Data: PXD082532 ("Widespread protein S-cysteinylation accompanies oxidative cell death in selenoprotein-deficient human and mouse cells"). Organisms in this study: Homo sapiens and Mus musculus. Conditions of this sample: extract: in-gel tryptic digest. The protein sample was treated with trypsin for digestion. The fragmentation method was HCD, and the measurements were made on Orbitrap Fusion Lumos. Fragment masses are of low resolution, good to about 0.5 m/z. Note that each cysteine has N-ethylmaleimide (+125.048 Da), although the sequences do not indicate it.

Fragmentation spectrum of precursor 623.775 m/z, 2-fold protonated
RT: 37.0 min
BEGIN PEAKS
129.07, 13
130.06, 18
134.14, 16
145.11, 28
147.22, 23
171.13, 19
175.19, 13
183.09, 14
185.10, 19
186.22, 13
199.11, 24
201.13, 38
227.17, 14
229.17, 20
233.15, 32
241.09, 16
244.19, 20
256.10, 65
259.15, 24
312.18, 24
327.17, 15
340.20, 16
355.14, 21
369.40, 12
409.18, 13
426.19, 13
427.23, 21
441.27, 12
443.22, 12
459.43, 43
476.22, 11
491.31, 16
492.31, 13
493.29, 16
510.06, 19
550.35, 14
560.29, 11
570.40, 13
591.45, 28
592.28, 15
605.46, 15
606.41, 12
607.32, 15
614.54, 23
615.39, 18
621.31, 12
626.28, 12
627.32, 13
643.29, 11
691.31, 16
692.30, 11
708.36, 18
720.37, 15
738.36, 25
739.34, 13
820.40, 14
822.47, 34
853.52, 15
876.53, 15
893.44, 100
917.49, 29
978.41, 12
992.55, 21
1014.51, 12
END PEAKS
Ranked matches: no peptide assigned
Precursor neutral mass: 1245.535 Da